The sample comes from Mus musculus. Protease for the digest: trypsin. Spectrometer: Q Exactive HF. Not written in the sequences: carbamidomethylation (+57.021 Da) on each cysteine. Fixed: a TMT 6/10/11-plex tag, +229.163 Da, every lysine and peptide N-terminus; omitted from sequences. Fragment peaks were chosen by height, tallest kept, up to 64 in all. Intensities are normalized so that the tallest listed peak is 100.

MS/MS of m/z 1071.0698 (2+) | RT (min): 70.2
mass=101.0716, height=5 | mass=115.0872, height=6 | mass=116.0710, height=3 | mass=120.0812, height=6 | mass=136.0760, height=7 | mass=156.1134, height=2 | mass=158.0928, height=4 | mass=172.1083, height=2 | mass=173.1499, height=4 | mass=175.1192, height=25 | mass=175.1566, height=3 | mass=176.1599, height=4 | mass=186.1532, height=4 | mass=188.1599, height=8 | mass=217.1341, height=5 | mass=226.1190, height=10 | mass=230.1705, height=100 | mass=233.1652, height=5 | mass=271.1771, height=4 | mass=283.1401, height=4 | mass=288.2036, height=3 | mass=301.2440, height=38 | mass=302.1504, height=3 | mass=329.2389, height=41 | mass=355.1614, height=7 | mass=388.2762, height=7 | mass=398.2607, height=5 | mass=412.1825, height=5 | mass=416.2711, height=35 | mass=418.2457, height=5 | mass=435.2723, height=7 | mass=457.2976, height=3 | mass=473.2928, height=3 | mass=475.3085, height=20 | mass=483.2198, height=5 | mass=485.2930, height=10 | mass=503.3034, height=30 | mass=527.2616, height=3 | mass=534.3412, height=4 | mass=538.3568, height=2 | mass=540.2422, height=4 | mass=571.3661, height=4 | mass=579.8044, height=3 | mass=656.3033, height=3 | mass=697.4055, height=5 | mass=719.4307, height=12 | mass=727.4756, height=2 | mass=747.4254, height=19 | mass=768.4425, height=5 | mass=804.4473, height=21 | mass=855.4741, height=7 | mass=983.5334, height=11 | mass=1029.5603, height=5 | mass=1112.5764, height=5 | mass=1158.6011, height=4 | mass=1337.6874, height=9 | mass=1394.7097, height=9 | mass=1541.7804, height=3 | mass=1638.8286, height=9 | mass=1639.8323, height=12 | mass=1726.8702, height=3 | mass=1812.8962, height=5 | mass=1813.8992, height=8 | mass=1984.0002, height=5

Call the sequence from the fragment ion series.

Precursor at m/z 1071.0698 and 2+, hence neutral mass 2140.125 Da.

y ladder, read from the C-terminal end, beginning with water plus a proton (19.018):
y1 175.1192: +156.1014 = R
y2 288.2036: +113.0844 = L/I
y3 435.2723: +147.0687 = F
y4 534.3412: +99.0689 = V
y5 697.4055: +163.0643 = Y
y6 768.4425: +71.0370 = A
y7 855.4741: +87.0316 = S
y8 983.5334: +128.0593 = Q
y9 1112.5764: +129.0430 = E
y11 1337.6874: +225.1110 = a gap that could be P + Q
y12 1394.7097: +57.0223 = G
y13 1541.7804: +147.0707 = F
y14 1638.8286: +97.0482 = P
y16 1812.8962: +174.0676 = a gap consistent with S + S
Remaining mass between the last y ion and MH+: 328.24 = V with the terminal +229.16

b series read N-terminus first; origin at a proton (1.007):
b1 329.2389: +328.2316 = V with the terminal +229.16
b2 416.2711: +87.0322 = S
b3 503.3034: +87.0323 = S
b5 747.4254: +244.1220 = a gap that could be F + P, or L/I + M
b6 804.4473: +57.0219 = G
b8 1029.5603: +225.1130 = a gap that could be P + Q
b9 1158.6011: +129.0408 = E

Reading, N- to C-terminus: VSSPFG<gap 225.1130>EQSAYVFLR (unresolved stretches are given as masses). Read L as L or I.

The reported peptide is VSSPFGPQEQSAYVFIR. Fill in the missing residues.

The gap of 225.1130 is PQ, calculated 225.111.
Calculated mass 2140.116 Da; observed 2140.125 Da.

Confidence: firm
What each peak is: immonium Q 101.07, immonium F 120.08, immonium Y 136.08, y_1-NH3 158.09, y_1 175.12, int PQ 226.12, whole tag 230.17, y_2-NH3 271.18, int GPQ 283.14, y_2 288.20, a_1 301.24, int PFG 302.15, b_1 329.24, int PQE 355.16, a_2 388.28, b_2-H2O 398.26, int GPQE 412.18, b_2 416.27, y_3-NH3 418.25, y_3 435.27, a_3 475.31, int PQEQ 483.22, b_3-H2O 485.29, b_3 503.30, int PFGPQ 527.26, y_4 534.34, int PFGPQE 656.30, y_5 697.41, a_5 719.43, b_5 747.43, y_6 768.44, b_6 804.45, y_7 855.47, y_8 983.53, b_8 1029.56, y_9 1112.58, b_9 1158.60, y_11 1337.69, y_12 1394.71, y_13 1541.78, y_14 1638.83, y_14 isotope 1639.83, y_16 1812.90, y_16 isotope 1813.90